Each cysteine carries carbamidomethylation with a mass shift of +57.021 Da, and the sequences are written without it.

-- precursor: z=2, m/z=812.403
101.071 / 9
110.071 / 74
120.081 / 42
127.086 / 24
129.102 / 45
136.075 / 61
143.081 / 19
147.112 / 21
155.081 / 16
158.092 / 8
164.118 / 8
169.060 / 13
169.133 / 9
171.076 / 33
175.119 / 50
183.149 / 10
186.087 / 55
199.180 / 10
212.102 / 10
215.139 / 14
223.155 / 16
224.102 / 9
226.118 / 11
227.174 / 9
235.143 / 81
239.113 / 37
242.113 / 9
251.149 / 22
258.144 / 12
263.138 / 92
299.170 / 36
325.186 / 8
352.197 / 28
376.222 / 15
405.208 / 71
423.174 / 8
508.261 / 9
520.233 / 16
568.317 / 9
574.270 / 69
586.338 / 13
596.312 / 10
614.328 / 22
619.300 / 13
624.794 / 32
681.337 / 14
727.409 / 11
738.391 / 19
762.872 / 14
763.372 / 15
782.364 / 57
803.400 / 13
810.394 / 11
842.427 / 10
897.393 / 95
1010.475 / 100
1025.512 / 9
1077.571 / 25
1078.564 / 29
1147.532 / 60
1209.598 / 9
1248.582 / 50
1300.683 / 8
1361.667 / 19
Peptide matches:
1) VYLTHLDYVDTER, 99%
Molecular formula: C73H110N18O24 | Monoisotopic mass: 1622.7940 Da | Share of listed intensity explained: 67% | Cleavages seen: 11 of 12 | Residues whose order the peaks leave open: T11-E12
Fragment assignments: 110.071 imm. H; 136.075 imm. Y; 158.092 y1-NH3; 175.119 y1; 215.139 internal-LT; 223.155 internal-HL-CO; 235.143 a2; 239.113 internal-TH; 251.149 internal-HL; 263.138 b2; 352.197 internal-LTH; 376.222 b3; 405.208 y3; 520.233 y4; 574.270 y9++; 596.312 b5-H2O; 614.328 b5; 619.300 y5; 624.794 y10++; 681.337 y11++; 727.409 b6; 762.872 y12++; 763.372 y12++ isotope; 782.364 y6; 803.400 precursor-H2O++; 897.393 y7; 1010.475 y8; 1147.532 y9; 1248.582 y10; 1361.667 y11

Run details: Biological source: Homo sapiens. The sample: run type: fraction series; strain: MHCC97H; material: cells; health: hepatocellular carcinoma; method: Q Exactive, data-dependent LC-MS/MS. Fragmentation technique: HCD.